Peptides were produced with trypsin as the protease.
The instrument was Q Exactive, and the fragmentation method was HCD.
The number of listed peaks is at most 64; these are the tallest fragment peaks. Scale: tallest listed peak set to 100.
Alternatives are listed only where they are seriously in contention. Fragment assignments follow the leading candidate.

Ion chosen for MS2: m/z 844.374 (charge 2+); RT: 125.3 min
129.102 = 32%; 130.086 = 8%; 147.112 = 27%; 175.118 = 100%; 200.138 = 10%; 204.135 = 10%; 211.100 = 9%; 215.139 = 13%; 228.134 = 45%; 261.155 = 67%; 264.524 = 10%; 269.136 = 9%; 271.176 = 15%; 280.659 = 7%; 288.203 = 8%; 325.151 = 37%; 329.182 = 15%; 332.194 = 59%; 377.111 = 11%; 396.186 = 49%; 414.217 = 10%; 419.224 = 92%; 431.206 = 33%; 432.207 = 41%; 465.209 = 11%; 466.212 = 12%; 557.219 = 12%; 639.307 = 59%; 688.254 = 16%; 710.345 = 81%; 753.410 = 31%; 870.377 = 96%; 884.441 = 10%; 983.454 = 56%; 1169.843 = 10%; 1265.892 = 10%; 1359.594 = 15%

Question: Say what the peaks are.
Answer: y1-H2O 129.102; y1-NH3 130.086; y1 147.112; a3 200.138; y2 204.135; internal IT 215.139; b3 228.134; y3 261.155; b4 329.182; y4 332.194; internal DNM(ox) 377.111; y5 419.224; y7 639.307; b7-NH3 688.254; y8 710.345; y9 870.377; y10 983.454

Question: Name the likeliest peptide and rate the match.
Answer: {"GGITDNM(ox)LC(cam)AGYSAGGK": 0.99}

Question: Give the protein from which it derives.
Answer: Peptidase S1 domain-containing protein (TRIADDRAFT_37971, B3S1L4, Trichoplax adhaerens), residues 207 to 223; number of other genes with the same peptide: 1.

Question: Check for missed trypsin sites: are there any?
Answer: Zero missed sites.

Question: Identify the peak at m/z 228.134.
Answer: m/z 228.134 represents b3, namely the first 3 residues (GGI), charge 1+.